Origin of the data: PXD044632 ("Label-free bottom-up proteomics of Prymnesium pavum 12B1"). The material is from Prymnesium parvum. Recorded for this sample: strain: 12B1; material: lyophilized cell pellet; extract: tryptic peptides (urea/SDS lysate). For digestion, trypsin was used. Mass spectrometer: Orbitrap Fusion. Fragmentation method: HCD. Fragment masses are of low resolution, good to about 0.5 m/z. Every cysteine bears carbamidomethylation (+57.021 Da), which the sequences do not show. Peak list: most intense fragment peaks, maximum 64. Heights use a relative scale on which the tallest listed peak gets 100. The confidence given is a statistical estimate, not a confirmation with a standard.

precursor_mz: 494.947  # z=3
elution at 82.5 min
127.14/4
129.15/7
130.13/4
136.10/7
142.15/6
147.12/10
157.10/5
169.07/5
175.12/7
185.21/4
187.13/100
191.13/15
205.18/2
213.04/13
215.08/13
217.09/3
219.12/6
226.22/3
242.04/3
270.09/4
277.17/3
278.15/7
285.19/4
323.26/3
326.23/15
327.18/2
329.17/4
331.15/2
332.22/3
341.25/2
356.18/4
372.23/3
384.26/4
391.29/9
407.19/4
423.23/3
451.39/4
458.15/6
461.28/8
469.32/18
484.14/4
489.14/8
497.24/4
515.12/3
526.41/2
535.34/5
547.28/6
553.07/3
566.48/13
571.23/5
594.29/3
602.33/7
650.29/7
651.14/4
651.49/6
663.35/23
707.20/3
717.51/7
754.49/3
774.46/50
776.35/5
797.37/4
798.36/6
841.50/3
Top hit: AFPDLYIPPPPKK [very strong]
Modified residues: none; Molecular formula: C74H111N15O17; Matched intensity: 40%; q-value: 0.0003; Residues whose order the peaks leave open: A1-F2, P3-I7, P11-K12
Fragment annotation: 136.10 [imm Y] | 147.12 [y1] | 187.13 [y3^2] | 191.13 [a2] | 219.12 [b2] | 332.22 [y6^2] | 372.23 [y3] | 469.32 [y4] | 489.14 [prec-H2O^3] | 566.48 [y5] | 663.35 [y6]